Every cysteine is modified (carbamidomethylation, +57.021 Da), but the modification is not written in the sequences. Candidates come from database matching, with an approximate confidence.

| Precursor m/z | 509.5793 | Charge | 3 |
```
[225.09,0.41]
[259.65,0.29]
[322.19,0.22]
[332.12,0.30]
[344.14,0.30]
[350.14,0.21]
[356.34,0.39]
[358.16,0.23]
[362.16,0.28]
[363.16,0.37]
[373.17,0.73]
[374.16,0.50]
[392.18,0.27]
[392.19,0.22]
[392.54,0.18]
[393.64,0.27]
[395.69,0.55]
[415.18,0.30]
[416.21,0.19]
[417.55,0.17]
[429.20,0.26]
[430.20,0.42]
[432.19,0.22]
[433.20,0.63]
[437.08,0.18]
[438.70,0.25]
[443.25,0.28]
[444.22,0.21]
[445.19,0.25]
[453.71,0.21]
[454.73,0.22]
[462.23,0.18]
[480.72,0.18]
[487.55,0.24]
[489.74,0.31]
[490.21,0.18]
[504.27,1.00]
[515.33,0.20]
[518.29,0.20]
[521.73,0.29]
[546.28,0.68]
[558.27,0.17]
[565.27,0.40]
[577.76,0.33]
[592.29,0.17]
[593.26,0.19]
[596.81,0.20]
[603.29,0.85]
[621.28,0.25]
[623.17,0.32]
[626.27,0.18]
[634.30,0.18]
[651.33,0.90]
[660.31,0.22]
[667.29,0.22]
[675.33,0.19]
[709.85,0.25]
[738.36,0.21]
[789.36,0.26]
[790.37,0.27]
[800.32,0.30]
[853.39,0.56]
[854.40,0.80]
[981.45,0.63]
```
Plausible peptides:
1. SHHALGAN(deam)SFIEDK 98%
Monoisotopic mass: 1525.7161 Da
Mass error: -0.0 ppm
Cleavages seen: 8 of 13
Protein: Large ribosomal subunit protein bL32 (rpmF, B8GW65)
Protein's organism: Caulobacter vibrioides
Observed mass: 1525.716 Da
Order not fixed by the main ion series: S1-H3, I11-K14
Assignments: int(HAL) 322.19 | b3-H2O+ 344.14 | b3+ 362.16 | y3-H2O+ 373.17 | y3-NH3+ 374.16 | b4-H2O+ 415.18 | b4+ 433.20 | b9++ 438.70 | y8-H2O++ 453.71 | y4+ 504.27 | b5+ 546.28 | b6+ 603.29 | y5-NH3+ 634.30 | y5+ 651.33 | y6+ 738.36 | b8+ 789.36 | y7+ 853.39 | y9+ 981.45

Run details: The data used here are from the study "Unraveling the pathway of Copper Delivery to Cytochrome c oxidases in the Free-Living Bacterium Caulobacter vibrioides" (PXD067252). Sampled organism(s): Caulobacter vibrioides NA1000. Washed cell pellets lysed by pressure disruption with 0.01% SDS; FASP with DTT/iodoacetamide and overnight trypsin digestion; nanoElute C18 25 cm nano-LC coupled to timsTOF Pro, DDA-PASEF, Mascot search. Conditions of this sample: strain: NA1000; material: whole cells. Enzyme: trypsin. Acquisition instrument: timsTOF Pro.